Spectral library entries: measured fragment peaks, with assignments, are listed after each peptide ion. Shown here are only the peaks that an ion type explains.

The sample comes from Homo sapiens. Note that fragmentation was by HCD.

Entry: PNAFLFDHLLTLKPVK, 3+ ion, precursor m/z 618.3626
(110.072, 438) imm(H)
(120.081, 262) imm(F)
(129.102, 553) y1-H2O
(130.086, 161) y1-NH3
(147.113, 354) y1
(169.134, 177) PV-CO internal
(184.108, 178) a2
(197.128, 161) PV internal
(212.103, 799) b2
(215.139, 103) LT internal
(283.140, 453) b3
(325.224, 192) y3-H2O
(333.155, 159) NAF internal
(343.234, 999) y3
(413.184, 114) b4-NH3
(430.209, 132) b4
(471.330, 189) y4
(471.727, 458) b8^2
(513.243, 119) LFDH internal
(524.848, 192) y9^2
(528.271, 170) b9^2
(584.412, 103) y5
(612.688, 161) precursor-NH3^3
(626.331, 188) b11-H2O^2
(655.896, 252) y11^2
(685.461, 371) y6
(712.437, 344) y12^2
(785.972, 259) y13^2
(786.473, 333) y13^2 13C
(798.546, 657) y7
(805.385, 267) b7
(821.490, 399) y14^2
(821.992, 457) y14^2 13C
(870.003, 159) y15-NH3^2
(878.512, 408) y15^2
(879.014, 573) y15^2 13C
(911.629, 285) y8
(942.449, 144) b8
(1048.690, 101) y9
(1163.722, 120) y10
(1310.786, 123) y11
P(correct): 0.99

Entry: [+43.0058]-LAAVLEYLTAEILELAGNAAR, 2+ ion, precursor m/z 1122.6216
(129.102, 60) a1
(136.075, 27) imm(Y)
(157.097, 68) b1
(175.119, 126) y1
(228.134, 397) b2
(242.150, 28) AAV internal
(243.134, 57) LE internal
(246.156, 46) y2
(299.171, 999) b3
(317.193, 54) y3
(342.202, 51) VLE internal
(355.234, 30) AAVL internal
(370.245, 34) a4
(398.239, 960) b4
(406.197, 34) LEY internal
(413.239, 34) AVLE internal
(414.209, 25) y4-NH3
(431.235, 50) y4
(488.257, 220) y5
(511.323, 455) b5
(559.295, 147) y6
(640.366, 366) b6
(672.378, 169) y7
(801.421, 153) y8
(803.429, 172) b7
(914.505, 163) y9
(999.553, 38) b9-H2O
(1017.561, 54) b9
(1027.589, 126) y10
(1070.587, 95) b10-H2O
(1138.627, 22) y11-H2O
(1156.631, 197) y11
(1157.634, 209) y11 13C
(1217.637, 30) b11
(1218.646, 43) b11 13C
(1227.669, 177) y12
(1228.672, 229) y12 13C
(1310.711, 26) y13-H2O
(1311.705, 36) y13-H2O 13C
(1328.716, 270) y13
(1329.719, 345) y13 13C
(1441.799, 134) y14
(1442.804, 201) y14 13C
(1572.847, 24) b14
(1573.859, 40) b14 13C
(1604.864, 110) y15
(1716.887, 34) y16-NH3
(1733.911, 72) y16
(1829.972, 23) y17-NH3
(1846.994, 46) y17
(1999.066, 23) b19
P(correct): 0.99

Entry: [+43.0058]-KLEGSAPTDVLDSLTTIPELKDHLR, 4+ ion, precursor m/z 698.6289
(175.119, 161) y1
(187.144, 50) LT-CO internal
(201.123, 44) SL internal
(215.139, 41) LT internal
(227.103, 33) PE internal
(229.117, 49) LD internal
(296.124, 53) PTD-H2O internal
(298.140, 65) TDV-H2O internal
(314.135, 127) PTD internal
(316.150, 52) TDV internal
(413.203, 30) PTDV internal
(414.235, 33) b3
(425.262, 117) y3
(504.285, 319) y8^2
(540.288, 55) y4
(560.826, 43) y9^2
(611.312, 44) b6-H2O
(611.352, 43) y10^2
(629.325, 116) b6
(641.316, 42) PTDVLD internal
(661.875, 173) y11^2
(668.384, 49) y5
(718.416, 54) y12^2
(761.932, 72) y13^2
(781.468, 84) y6
(810.443, 47) y14-H2O^2
(819.447, 138) y14^2
(875.992, 37) y15^2
(910.512, 63) y7
(925.428, 68) b9-NH3
(942.452, 281) b9
(990.540, 39) y8-NH3
(1007.562, 999) y8
(1041.522, 89) b10
(1120.646, 112) y9
(1221.692, 74) y10
(1322.741, 66) y11
P(correct): 0.99